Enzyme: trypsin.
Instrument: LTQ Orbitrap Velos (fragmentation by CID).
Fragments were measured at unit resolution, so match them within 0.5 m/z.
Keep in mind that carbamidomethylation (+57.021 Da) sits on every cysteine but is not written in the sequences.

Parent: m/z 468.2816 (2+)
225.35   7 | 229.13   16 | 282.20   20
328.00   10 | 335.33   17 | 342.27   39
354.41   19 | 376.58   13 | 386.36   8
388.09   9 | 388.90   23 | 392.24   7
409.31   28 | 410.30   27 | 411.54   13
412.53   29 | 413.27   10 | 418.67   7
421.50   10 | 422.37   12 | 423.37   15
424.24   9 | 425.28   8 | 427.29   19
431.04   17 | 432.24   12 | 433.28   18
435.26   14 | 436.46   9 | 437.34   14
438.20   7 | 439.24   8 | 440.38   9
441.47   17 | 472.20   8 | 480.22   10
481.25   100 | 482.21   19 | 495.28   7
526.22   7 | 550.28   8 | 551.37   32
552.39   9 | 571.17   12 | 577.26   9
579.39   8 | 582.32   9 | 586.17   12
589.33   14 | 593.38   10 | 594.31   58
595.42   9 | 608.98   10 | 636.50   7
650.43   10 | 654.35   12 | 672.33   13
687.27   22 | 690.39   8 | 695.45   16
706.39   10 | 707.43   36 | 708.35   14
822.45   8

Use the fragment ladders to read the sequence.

Precursor neutral mass is 934.549 Da (m/z 468.2816, charge state 2+).

We read the y series from the C-terminus, starting from water plus a proton (19.018):
y 282.20: +263.18 = an unassigned stretch
y 481.25: +199.05 = possibly A + K/Q (order not shown)
y 594.31: +113.06 = L/I
y 707.43: +113.12 = L/I
y 822.45: +115.02 = D
From the last y ion to the intact peptide (MH+): 113.11 = L/I

Starting from a proton (1.007), the b series reads from the N-terminus:
b2 229.13: +228.12 = possibly D + L/I, or E + V, or M + P, or N + N (order not shown)
b3 342.27: +113.14 = L/I
b5 526.22: +183.95 = possibly A + L/I, or P + S (order not shown)
b6 654.35: +128.13 = K/Q
Last b ion to whole peptide (MH+, less water): 263.20 = an unassigned stretch

Given the precursor mass, the b ion at 526.22 and the y ion at 481.25 break bonds that are 70.91 apart: A

Result: LDLLA(K/Q)<263.18>, incomplete where a mass is shown. L stands for leucine or isoleucine, which have the same mass.

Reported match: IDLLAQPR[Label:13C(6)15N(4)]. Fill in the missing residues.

263.18: PR[Label:13C(6)15N(4)], 263.162 by calculation
Peptide mass: 934.548 Da (calculated).

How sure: 0.99
Marked peaks: y4 at 481.25, y5 at 594.31, b3 at 342.27, y6 at 707.43, y2 at 282.20, y6²⁺ at 354.41, y4 isotope at 482.21, b2 at 229.13, y6 isotope at 708.35, b6 at 654.35, y5 isotope at 595.42, y6-NH3 at 690.39, y7 at 822.45, y3-H2O at 392.24, b5 at 526.22, b6-H2O at 636.50